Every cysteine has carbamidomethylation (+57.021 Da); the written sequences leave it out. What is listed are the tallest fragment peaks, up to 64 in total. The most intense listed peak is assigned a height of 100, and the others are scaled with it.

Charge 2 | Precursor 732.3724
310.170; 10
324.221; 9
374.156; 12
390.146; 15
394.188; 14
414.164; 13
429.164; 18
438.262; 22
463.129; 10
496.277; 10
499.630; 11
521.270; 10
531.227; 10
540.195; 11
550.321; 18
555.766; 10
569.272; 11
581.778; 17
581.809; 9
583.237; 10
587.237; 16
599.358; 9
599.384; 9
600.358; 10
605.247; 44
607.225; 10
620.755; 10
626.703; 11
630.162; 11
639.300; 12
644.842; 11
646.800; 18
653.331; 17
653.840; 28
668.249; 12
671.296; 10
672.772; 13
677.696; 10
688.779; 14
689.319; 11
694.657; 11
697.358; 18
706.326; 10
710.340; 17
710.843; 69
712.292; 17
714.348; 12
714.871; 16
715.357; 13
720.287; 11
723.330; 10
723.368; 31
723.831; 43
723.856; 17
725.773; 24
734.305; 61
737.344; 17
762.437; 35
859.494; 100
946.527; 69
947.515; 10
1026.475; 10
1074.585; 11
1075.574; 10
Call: ASGSSQSPPNLKYK
Assignment confidence: almost certain
Modified residues: none
Molecular formula: C63H102N18O22
Matched intensity: 33%
Bond coverage: 7 of 13
Precursor neutral mass: 1462.730 Da
Order taken from the database: A1-S2, G3-S5, P9-L11, Y13-K14
Marked peaks: 310.170 y2, 438.262 y3, 762.437 y6, 859.494 y7, 946.527 y8, 1074.585 y9, 653.331 y12^2+, 605.247 b7, 1026.475 b11, 587.237 b7-H2O, 569.272 b12-NH3^2+, 723.368 parent-H2O^2+, 723.856 parent-NH3^2+

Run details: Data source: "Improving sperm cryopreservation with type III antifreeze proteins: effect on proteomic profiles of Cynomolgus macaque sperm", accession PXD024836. Experimental condition: organism: Macaca fascicularis; material: sperm. The proteins were cleaved with trypsin. Note that the instrument was timsTOF Pro.